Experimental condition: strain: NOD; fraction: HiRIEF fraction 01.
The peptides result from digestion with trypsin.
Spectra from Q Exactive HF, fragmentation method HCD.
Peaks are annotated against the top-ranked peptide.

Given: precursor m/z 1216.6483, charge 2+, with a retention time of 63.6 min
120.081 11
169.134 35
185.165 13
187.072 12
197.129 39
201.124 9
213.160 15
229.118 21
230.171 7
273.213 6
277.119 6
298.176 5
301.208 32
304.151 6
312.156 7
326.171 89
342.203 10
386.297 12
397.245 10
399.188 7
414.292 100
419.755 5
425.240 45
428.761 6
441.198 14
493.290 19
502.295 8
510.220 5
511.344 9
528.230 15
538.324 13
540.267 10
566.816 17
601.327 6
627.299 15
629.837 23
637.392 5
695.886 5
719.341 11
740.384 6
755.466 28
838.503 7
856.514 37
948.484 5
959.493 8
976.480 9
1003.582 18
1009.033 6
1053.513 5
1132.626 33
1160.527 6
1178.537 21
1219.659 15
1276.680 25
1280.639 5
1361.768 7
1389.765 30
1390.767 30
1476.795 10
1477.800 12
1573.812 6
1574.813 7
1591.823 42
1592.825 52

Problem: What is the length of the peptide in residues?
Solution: A total of 21 residues.

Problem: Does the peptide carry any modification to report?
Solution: Yes, this peptide has a TMT 6/10/11-plex tag on the N-terminus.

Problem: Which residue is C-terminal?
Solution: G, glycine.

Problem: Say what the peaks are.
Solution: 304.151 (y3 +VEG) | 301.208 (b1 +[+229.1629]-A) | 414.292 (b2 +L) | 511.344 (b3 +P) | 755.466 (b5 +PF) | 856.514 (b6 +T) | 1003.582 (b7 +F) | 1132.626 (b8 +E) | 1219.659 (b9 +S) | 1276.680 (b10 +G) | 1389.765 (b11 +I) | 1476.795 (b12 +S) | 1591.823 (b13 +D) | 187.072 (y2-H2O) | 838.503 (b6-H2O) | 1573.812 (b13-H2O) | 273.213 (a1) | 386.297 (a2) | 1361.768 (a11) | 312.156 (DPV internal) | 326.171 (PVE internal) | 342.203 (EVI internal) | 399.188 (SDPV internal) | 425.240 (PVEV internal) | 441.198 (DPVE internal) | 538.324 (PVEVI internal) | 637.392 (PVEVIV internal) | 719.341 (PPFTFE internal) | 120.081 (imm. F) | 230.171 (tag ion) | 1390.767 (b11 isotope) | 1477.800 (b12 isotope) | 1574.813 (b13-H2O isotope) | 1592.825 (b13 isotope)

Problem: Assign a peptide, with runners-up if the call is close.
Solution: {"[+229.1629]-ALPPFTFESGISDPVEVIVEG": "very high"}

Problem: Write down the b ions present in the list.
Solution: b1, b2, b3, b5, b6, b7, b8, b9, b10, b11, b12 and b13.